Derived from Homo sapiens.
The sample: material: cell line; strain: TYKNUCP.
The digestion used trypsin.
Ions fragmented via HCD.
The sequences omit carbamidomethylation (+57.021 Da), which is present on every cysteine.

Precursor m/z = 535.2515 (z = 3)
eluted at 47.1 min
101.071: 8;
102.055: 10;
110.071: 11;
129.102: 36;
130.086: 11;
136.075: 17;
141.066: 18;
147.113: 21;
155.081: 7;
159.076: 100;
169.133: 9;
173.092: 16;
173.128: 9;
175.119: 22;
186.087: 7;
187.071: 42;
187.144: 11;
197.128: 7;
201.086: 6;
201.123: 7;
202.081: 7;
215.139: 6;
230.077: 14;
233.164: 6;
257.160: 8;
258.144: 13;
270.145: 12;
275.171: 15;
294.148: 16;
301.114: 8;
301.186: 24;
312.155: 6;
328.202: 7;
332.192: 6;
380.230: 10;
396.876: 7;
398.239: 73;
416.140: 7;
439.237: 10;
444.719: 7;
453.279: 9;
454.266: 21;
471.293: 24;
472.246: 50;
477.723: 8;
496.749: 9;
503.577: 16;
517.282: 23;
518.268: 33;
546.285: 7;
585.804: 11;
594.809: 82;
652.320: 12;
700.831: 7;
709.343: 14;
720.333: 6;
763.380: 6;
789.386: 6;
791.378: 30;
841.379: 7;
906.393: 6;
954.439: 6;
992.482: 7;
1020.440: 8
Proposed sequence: DANDPVDDRHAPPGK
Reliability: confident, 99%
Elemental formula: C66H102N22O25
Share of listed intensity explained: 53%
Organism: Homo sapiens
Fragment annotation:
101.071: 8 "n/a";
102.055: 10 "n/a";
110.071: 11 "imm. H";
129.102: 36 "y1-H2O";
130.086: 11 "y1-NH3";
136.075: 17 "n/a";
141.066: 18 "n/a";
147.113: 21 "y1";
155.081: 7 "int(PG)";
159.076: 100 "a2";
169.133: 9 "int(PV-CO)";
173.092: 16 "n/a";
173.128: 9 "n/a";
175.119: 22 "n/a";
186.087: 7 "int(AN)";
187.071: 42 "b2";
187.144: 11 "n/a";
197.128: 7 "int(PV)";
201.086: 6 "n/a";
201.123: 7 "n/a";
202.081: 7 "int(ND-CO)";
215.139: 6 "n/a";
230.077: 14 "int(ND)";
233.164: 6 "n/a";
257.160: 8 "n/a";
258.144: 13 "n/a";
270.145: 12 "n/a";
275.171: 15 "n/a";
294.148: 16 "n/a";
301.114: 8 "b3";
301.186: 24 "y3";
312.155: 6 "int(DPV)";
328.202: 7 "n/a";
332.192: 6 "n/a";
380.230: 10 "y4-H2O";
396.876: 7 "n/a";
398.239: 73 "y4";
416.140: 7 "b4";
439.237: 10 "y8++";
444.719: 7 "n/a";
453.279: 9 "n/a";
454.266: 21 "n/a";
471.293: 24 "n/a";
472.246: 50 "n/a";
477.723: 8 "n/a";
496.749: 9 "y9++";
503.577: 16 "n/a";
517.282: 23 "n/a";
518.268: 33 "n/a";
546.285: 7 "y10++";
585.804: 11 "y11-H2O++";
594.809: 82 "y11++";
652.320: 12 "y12++";
700.831: 7 "y13-NH3++";
709.343: 14 "y13++";
720.333: 6 "n/a";
763.380: 6 "n/a";
789.386: 6 "n/a";
791.378: 30 "n/a";
841.379: 7 "n/a";
906.393: 6 "n/a";
954.439: 6 "n/a";
992.482: 7 "y9";
1020.440: 8 "n/a"